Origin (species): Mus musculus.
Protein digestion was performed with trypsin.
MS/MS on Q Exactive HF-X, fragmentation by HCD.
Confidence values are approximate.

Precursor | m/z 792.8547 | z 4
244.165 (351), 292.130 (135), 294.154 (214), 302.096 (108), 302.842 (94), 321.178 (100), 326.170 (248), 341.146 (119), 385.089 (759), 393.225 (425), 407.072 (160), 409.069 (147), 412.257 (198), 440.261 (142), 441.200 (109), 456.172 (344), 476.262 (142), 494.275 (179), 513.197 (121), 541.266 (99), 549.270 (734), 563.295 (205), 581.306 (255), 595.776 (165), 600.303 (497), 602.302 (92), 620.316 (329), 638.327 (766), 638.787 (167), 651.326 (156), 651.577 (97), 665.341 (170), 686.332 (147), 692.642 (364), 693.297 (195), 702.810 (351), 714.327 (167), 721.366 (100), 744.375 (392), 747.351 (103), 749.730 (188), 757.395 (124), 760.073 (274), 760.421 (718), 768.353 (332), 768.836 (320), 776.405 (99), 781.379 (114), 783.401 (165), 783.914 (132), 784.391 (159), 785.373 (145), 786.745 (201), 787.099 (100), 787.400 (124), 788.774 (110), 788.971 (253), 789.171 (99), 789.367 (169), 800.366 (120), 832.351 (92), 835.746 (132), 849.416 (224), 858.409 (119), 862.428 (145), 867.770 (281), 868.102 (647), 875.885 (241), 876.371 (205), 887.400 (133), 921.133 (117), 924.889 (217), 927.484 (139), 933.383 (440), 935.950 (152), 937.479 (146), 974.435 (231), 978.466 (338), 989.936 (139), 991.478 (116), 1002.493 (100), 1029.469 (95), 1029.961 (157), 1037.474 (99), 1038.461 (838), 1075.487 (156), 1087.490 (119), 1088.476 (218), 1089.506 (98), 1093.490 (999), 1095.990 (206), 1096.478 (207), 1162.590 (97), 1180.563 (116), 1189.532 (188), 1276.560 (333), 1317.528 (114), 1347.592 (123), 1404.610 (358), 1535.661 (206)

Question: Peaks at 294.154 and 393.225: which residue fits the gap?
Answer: Here the gap is 99.071, a match for valine (V) with its residue mass of 99.068.

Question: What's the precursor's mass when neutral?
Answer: 3167.390 Da [(m/z − 1.00728) × 4].

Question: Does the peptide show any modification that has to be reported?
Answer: Negative.

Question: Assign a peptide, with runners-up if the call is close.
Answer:
* HGVVTSGPGGEDPIDSQMGASTNSSNHPMSSK [99%]

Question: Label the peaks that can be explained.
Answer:
b3 294.154
internal-GED 302.096
y3 321.178
internal-DPI 326.170
internal-PGGE 341.146
b4 393.225
internal-DPID 441.200
internal-PGGED 456.172
b5-H2O 476.262
b5 494.275
internal-PIDSQ 541.266
y5 549.270
b6-H2O 563.295
b6 581.306
b13^2+ 595.776
b7-H2O 620.316
b7 638.327
y12^2+ 638.787
y6 686.332
y20^3+ 692.642
y14^2+ 702.810
y7 800.366
y16^2+ 832.351
b10 849.416
y17^2+ 875.885
y8 887.400
y18-NH3^2+ 924.889
y18^2+ 933.383
y9 974.435
b11 978.466
y19^2+ 989.936
y20-H2O^2+ 1029.469
y20-NH3^2+ 1029.961
y20^2+ 1038.461
b12-H2O 1075.487
y10 1088.476
b12 1093.490
y21^2+ 1095.990
y11 1189.532
y12 1276.560
y13 1347.592
y14 1404.610
y15 1535.661

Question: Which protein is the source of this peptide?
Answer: Mediator of RNA polymerase II transcription subunit 1 (Med1, Q925J9), residues 1314 to 1345.

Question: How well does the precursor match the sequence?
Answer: The calculated value is m/z 792.8544, and the resulting error is +0.4 ppm.

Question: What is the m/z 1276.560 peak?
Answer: Ion: y12. m/z: 1276.560. Corresponds to the last 12 residues (STNSSNHPMSSK), charge 1+.

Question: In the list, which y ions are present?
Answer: y3, y5, y6, y7, y8, y9, y10, y11, y12, y13, y14, y15, y16, y17, y18, y19, y20 and y21.